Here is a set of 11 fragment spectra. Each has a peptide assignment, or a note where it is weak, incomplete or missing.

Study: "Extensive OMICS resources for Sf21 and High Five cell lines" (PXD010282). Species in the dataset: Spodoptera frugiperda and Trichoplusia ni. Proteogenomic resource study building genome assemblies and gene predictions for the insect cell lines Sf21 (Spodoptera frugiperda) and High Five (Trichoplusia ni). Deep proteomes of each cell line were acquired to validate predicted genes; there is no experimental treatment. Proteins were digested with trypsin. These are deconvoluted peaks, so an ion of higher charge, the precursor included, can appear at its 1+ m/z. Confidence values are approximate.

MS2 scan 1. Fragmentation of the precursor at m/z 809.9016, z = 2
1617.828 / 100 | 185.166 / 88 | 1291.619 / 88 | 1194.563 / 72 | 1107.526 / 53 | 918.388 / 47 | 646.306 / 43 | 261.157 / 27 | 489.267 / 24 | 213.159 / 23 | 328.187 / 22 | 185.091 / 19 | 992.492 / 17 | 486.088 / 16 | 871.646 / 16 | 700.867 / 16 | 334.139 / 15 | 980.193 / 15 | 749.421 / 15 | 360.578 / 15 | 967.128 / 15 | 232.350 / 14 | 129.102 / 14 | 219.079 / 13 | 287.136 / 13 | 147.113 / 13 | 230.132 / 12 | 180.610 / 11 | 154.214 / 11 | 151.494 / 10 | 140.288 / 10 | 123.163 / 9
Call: IVDPSN(+0.98)NEFIDINK (confidence 90%) / IVDPSNN(+0.98)EFIDINK (confidence 5%)
Calculated monoisotopic mass: 1617.7886 Da
Error: +0.0 ppm
Bonds covered: 9 of 13
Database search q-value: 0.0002
Source protein: Uncharacterized protein LOC113494126 isoform X1 (LOC113494126, A0A7E5VIJ3)
Organism: Trichoplusia ni
Precursor neutral mass: 1617.789 Da
Ion assignments for the first candidate: y1-H2O (129.102), y1 (147.113), PS internal (185.091), a2 (185.166), b2 (213.159), y2 (261.157), b3 (328.187), y4 (489.267), y11 2+ (646.306), y6 (749.421), y8 (992.492), y9 (1107.526), y10 (1194.563), y11 (1291.619)

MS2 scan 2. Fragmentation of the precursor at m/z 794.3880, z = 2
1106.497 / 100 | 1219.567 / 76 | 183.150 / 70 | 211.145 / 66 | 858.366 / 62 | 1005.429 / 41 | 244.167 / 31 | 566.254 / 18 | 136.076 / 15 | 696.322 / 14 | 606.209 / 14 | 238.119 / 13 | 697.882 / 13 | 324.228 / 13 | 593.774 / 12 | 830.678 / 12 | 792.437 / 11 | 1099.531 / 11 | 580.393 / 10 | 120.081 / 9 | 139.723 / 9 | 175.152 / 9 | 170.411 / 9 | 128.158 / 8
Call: GTPLLTFYENW(+31.99)SK (confidence 40%) / none of these (confidence 60%)
Precursor neutral mass: 1586.761 Da
Ion assignments: Imm-F (120.081), Imm-Y (136.076), PL-CO internal (183.150), PL internal (211.145), b3-H2O (238.119), PLL internal (324.228), y4 (566.254), y6 (858.366), y7 (1005.429), y8 (1106.497), y9 (1219.567)

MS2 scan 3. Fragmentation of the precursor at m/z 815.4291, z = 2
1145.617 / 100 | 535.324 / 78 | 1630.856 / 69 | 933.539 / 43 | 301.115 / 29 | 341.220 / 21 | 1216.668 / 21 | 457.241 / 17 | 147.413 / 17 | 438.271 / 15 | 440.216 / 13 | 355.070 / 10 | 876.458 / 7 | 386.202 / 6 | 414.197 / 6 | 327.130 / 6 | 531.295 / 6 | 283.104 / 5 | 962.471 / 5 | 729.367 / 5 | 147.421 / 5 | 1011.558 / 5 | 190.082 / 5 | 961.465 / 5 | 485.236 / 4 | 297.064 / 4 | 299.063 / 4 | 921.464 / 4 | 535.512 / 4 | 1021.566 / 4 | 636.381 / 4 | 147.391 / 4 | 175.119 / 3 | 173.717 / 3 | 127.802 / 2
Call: N(+0.98)GQLAPDPSLTPPPPK (confidence 95%)
Calculated monoisotopic mass: 1628.8410 Da
Error: +1.6 ppm
Bonds covered: 8 of 15
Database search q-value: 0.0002
Source protein: Non-lysosomal glucosylceramidase (LOC113497787, A0A7E5VY89)
Organism: Trichoplusia ni
Precursor neutral mass: 1628.844 Da
Ion assignments: b3-H2O (283.104), b3 (301.115), y3 (341.220), a4 (386.202), b4 (414.197), y4 (438.271), a5 (457.241), b5 (485.236), y5 (535.324), y6 (636.381), y9 (933.539), y11 (1145.617), y12 (1216.668)

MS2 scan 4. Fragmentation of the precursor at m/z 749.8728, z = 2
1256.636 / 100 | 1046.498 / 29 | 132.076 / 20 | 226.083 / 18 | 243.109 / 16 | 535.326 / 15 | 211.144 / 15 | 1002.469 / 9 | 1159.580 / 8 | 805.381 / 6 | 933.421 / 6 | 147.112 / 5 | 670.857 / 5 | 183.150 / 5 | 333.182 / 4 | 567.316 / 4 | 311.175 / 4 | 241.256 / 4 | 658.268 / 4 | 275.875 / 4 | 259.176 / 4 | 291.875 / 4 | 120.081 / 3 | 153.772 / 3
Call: NQPLLQDIEN(+0.98)GEK (confidence 95%)
Calculated monoisotopic mass: 1497.7311 Da
Error: -0.0 ppm
Bonds covered: 6 of 12
Precursor neutral mass: 1497.731 Da
Ion assignments: y1 (147.112), PL-CO internal (183.150), PL internal (211.144), b2-NH3 (226.083), b2 (243.109), y3 (333.182), PLLQD internal (567.316), y8 (933.421), y9 (1046.498), y10 (1159.580), y11 (1256.636)

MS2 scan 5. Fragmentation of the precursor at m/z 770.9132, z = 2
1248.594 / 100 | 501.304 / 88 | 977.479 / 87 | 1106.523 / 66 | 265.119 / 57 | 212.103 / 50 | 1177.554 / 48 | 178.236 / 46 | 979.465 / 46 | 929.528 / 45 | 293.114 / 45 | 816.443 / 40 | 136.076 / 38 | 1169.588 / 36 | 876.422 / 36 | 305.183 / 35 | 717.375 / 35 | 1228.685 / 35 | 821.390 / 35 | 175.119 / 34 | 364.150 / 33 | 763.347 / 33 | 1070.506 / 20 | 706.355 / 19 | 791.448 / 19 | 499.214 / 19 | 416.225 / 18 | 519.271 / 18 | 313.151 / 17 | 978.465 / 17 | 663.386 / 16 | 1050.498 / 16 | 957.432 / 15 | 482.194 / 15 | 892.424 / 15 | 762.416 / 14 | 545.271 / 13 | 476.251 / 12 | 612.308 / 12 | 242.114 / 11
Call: PNTGEIIVTDPVTGK (confidence 99%)
Calculated monoisotopic mass: 1539.8144 Da
Error: -1.7 ppm
Bonds covered: 8 of 14
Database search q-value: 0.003
Source protein: Protein 4.1 homolog isoform X1 (LOC113494423, A0A7E5VJS5)
Organism: Trichoplusia ni
Precursor neutral mass: 1539.812 Da
Ion assignments: b2 (212.103), y3 (305.183), b3 (313.151), b5-NH3 (482.194), b5 (499.214), y5 (501.304), b6 (612.308), y7 (717.375), y8 (816.443), y9 (929.528), y12 (1228.685)

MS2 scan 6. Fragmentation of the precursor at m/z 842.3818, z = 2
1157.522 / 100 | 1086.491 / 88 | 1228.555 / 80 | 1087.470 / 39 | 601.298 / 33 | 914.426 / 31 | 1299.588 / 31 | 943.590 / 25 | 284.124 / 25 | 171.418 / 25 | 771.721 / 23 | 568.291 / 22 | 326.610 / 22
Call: PADTAAAGDGQQPEAER (confidence 90%)
Calculated monoisotopic mass: 1682.7496 Da
Error: -0.3 ppm
Bonds covered: 7 of 16
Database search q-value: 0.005
Source protein: Plasminogen activator inhibitor 1 RNA-binding protein-like (LOC113508773, A0A7E5X365)
Organism: Trichoplusia ni
Precursor neutral mass: 1682.749 Da
Ion assignments: b3 (284.124), y5 (601.298), y8 (914.426), y10 (1086.491), y11 (1157.522), y12 (1228.555), y13 (1299.588)

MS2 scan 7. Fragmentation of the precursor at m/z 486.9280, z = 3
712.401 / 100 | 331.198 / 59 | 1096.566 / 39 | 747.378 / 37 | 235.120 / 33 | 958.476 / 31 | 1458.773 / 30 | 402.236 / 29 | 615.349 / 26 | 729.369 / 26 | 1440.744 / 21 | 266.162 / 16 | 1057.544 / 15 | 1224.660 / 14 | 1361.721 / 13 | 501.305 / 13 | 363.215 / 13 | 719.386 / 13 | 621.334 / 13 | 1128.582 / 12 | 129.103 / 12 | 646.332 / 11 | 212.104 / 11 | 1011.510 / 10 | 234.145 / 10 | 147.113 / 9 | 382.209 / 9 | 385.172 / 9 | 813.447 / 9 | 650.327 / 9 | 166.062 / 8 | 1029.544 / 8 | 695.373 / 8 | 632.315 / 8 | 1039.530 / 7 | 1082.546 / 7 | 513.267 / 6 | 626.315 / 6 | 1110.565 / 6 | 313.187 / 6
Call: PHKPGETPNVAPSK (confidence 99%)
Calculated monoisotopic mass: 1457.7627 Da
Error: -0.3 ppm
Bonds covered: 11 of 13
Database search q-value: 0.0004
Source protein: Eukaryotic translation initiation factor 2A (LOC113492764, A0A7E5VD70)
Organism: Trichoplusia ni
Precursor neutral mass: 1457.762 Da
Ion assignments: y1-H2O (129.103), y1 (147.113), PN internal (212.104), y2 (234.145), b2 (235.120), HK internal (266.162), y3-H2O (313.187), y3 (331.198), b3 (363.215), PNVA internal (382.209), PGET internal (385.172), y4 (402.236), y5 (501.305), y6 (615.349), b6 (646.332), y7-NH3 (695.373), y7 (712.401), a7 (719.386), b7-H2O (729.369), b7 (747.378), y8 (813.447), b9 (958.476), a10 (1029.544), b10-H2O (1039.530), b10 (1057.544), y11 (1096.566), b11-H2O (1110.565), b11 (1128.582), y12 (1224.660), y13 (1361.721), precursor (1458.773)

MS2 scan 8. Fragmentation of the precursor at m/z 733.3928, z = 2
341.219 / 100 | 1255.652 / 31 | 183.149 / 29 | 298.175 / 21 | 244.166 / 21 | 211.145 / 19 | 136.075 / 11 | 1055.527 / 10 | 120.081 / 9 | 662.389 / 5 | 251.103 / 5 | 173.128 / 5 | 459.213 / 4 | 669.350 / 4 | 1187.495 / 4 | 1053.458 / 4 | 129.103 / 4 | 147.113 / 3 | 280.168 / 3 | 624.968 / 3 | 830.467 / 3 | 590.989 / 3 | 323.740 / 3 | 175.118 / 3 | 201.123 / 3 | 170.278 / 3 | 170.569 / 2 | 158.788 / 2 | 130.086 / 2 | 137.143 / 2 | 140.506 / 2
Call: PLSIEEIEVDPPK (confidence 99%)
Calculated monoisotopic mass: 1464.7712 Da
Error: -0.1 ppm
Bonds covered: 7 of 12
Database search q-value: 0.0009
Precursor neutral mass: 1464.771 Da
Ion assignments: y1-H2O (129.103), y1-NH3 (130.086), y1 (147.113), LS-CO internal (173.128), a2 (183.149), LS internal (201.123), b2 (211.145), y2 (244.166), b3-H2O (280.168), b3 (298.175), y3 (341.219), SIEE internal (459.213), b6 (669.350), y9 (1055.527), y11 (1255.652)

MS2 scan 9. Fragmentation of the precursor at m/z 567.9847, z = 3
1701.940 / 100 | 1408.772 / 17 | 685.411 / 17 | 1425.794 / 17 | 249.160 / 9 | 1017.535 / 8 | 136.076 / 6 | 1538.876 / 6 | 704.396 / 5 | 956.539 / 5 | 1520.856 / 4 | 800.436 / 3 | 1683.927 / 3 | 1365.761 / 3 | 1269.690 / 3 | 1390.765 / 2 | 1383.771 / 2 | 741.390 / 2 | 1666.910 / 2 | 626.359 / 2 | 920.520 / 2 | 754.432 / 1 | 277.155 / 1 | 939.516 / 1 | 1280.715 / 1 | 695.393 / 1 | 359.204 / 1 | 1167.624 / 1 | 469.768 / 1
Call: YIGAILDRN(+0.98)GLRPSR (confidence 90%)
Calculated monoisotopic mass: 1700.9322 Da
Error: +0.0 ppm
Bonds covered: 6 of 14
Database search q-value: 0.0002
Precursor neutral mass: 1700.932 Da
Ion assignments: Imm-Y (136.076), a2 (249.160), b2 (277.155), y3 (359.204), y8-H2O 2+ (469.768), y6 (685.411), y13-H2O 2+ (704.396), y7 (800.436), y8-NH3 (939.516), y8 (956.539), b9 (1017.535), y10-NH3 (1167.624), y11-NH3 (1280.715), y13-NH3 (1408.772), y13 (1425.794), y14-H2O (1520.856), y14 (1538.876), precursor (1701.940)

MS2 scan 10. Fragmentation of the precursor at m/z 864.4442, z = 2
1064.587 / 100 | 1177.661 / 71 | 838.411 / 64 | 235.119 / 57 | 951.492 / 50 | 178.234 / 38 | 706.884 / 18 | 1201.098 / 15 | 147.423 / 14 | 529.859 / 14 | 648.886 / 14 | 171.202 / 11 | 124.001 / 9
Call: EGEPHLLLSVFENSR as its M+1 isotope (confidence 90%)
Calculated monoisotopic mass: 1725.8686 Da
Bonds covered: 4 of 14
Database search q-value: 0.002
Source protein: Exosome complex component 10 homolog (LOC113502926, A0A7E5WIJ7)
Organism: Trichoplusia ni
Precursor neutral mass: 1726.874 Da (M+1 peak)
Ion assignments: PH internal (235.119), y7 (838.411), y8 (951.492), y9 (1064.587), y10 (1177.661)

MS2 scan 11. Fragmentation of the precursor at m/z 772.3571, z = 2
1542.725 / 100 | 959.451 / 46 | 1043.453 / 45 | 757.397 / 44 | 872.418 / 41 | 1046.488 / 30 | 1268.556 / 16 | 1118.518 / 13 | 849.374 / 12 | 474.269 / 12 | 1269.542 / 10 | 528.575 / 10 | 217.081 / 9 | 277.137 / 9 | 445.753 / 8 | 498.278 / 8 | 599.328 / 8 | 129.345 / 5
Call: LSADIGHEMDQAQK as its M+1 isotope (confidence 80%) / none of these (confidence 20%)
Precursor neutral mass: 1542.700 Da (M+1 peak)
Ion assignments: y4 (474.269), y7 (849.374), y9 (1043.453), b12 (1268.556), precursor (1542.725)